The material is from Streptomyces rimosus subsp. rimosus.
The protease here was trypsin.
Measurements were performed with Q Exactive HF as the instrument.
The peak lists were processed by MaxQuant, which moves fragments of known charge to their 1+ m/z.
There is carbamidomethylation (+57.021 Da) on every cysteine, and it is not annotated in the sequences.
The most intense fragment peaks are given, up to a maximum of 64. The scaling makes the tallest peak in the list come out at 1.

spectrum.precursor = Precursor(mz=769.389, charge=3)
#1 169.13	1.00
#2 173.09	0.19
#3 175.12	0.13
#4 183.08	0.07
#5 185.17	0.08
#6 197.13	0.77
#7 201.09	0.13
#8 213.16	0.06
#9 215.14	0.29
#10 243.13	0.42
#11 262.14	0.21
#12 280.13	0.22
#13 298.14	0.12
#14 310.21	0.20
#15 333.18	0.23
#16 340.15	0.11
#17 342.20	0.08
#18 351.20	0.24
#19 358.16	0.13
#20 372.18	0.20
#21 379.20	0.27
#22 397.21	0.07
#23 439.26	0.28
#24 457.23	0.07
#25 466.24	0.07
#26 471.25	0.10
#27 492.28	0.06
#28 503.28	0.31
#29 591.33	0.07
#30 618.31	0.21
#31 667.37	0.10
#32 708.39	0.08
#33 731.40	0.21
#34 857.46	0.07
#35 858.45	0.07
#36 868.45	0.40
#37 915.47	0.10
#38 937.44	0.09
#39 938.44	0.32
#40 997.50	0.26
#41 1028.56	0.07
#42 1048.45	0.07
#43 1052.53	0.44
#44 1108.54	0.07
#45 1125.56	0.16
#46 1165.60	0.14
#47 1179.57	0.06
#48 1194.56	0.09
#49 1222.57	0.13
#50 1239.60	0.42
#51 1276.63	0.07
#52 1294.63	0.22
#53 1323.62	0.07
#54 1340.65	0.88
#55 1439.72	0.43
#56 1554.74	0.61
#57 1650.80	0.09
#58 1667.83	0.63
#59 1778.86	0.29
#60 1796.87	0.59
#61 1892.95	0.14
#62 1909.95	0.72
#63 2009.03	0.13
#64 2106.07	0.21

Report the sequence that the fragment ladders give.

Precursor neutral mass is 2305.145 Da (m/z 769.389, charge state 3+).

Reading the y ions from the C-terminus, with water plus a proton (19.018) as the start:
y2 262.14: +243.12 = a gap (could be D + K, or R + S, in either order)
y3 333.18: +71.04 = A
y5 503.28: +170.10 = a gap (could be A + V, or G + L/I, in either order)
y6 618.31: +115.03 = D
y7 731.40: +113.09 = L/I
y8 868.45: +137.05 = H
y9 997.50: +129.05 = E
y10 1125.56: +128.06 = Q
y11 1239.60: +114.04 = N
y12 1340.65: +101.05 = T
y13 1439.72: +99.07 = V
y14 1554.74: +115.02 = D
y15 1667.83: +113.09 = L/I
y16 1796.87: +129.04 = E
y17 1909.95: +113.08 = L/I
y18 2009.03: +99.08 = V
y19 2106.07: +97.04 = P
Whole peptide (MH+) minus the last y ion: 200.08 = a gap (could be A + E, in either order)

The b-ion series, read from the N-terminus, with a start of 1.007 (one proton):
b2 201.09: +200.08 = a gap (could be A + E, in either order)
b3 298.14: +97.05 = P
b4 397.21: +99.07 = V

So far the sequence reads <200.08>PVLELDVTNQEHLD<170.10>A<243.12>, with masses in place of the unread parts. Each L may be isoleucine.

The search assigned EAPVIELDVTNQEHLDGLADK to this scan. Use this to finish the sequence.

The gap of 200.08 is EA, calculated 200.080.
The gap of 170.10 is GL, calculated 170.106.
The gap of 243.12 is DK, calculated 243.122.
Total: 2305.144 Da calculated, 2305.145 Da from the precursor.

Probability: 99%
Annotated peaks: 169.13 [PV-CO internal], 173.09 [a2], 183.08 [b2-H2O], 185.17 [VI-CO internal], 197.13 [PV internal], 201.09 [b2], 213.16 [VI internal], 215.14 [IE-CO internal], 243.13 [IE internal], 262.14 [y2], 280.13 [b3-H2O], 298.14 [b3], 310.21 [PVI internal], 333.18 [y3], 340.15 [ELD-H2O internal], 342.20 [VIE internal], 358.16 [ELD internal], 379.20 [b4-H2O], 397.21 [b4], 439.26 [PVIE internal], 457.23 [ELDV internal], 471.25 [IELD internal], 492.28 [b5-H2O], 503.28 [y5], 618.31 [y6], 667.37 [PVIELD internal], 731.40 [y7], 868.45 [y8], 997.50 [y9], 1108.54 [y10-NH3], 1125.56 [y10], 1222.57 [y11-NH3], 1239.60 [y11], 1323.62 [y12-NH3], 1340.65 [y12], 1439.72 [y13], 1554.74 [y14], 1650.80 [y15-NH3], 1667.83 [y15], 1778.86 [y16-H2O], 1796.87 [y16], 1909.95 [y17], 2009.03 [y18], 2106.07 [y19]